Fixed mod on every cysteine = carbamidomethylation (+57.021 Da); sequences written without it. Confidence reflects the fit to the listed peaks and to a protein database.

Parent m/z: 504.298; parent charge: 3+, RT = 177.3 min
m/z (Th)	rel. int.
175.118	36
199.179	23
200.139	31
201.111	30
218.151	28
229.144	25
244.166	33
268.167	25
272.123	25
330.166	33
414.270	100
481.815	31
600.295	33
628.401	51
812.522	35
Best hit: SQAEALVALLTPVAK (90%)
Modified residues: none
Monoisotopic mass: 1509.8766 Da
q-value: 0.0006
Protein's organism: Pseudomonas aeruginosa
Measured neutral mass: 1509.872 Da
Order not shown by the fragments: S1-L6, A8-L9, L10-T11, P12-V13, A14-K15
Peak assignments: 414.270 [y4], 628.401 [y6], 812.522 [y8], 600.295 [b6], 200.139 [y2-H2O], 218.151 [y2], 272.123 [int AEA], 268.167 [int PVA]

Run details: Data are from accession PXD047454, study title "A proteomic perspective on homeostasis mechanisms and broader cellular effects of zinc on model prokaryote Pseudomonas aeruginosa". The origin of the sample is Pseudomonas aeruginosa PAO1. Sample details: material: cells; medium: M9 minimal medium; time: 16 h (mid-log phase). Protease: trypsin. The mass spectrometer was Q Exactive.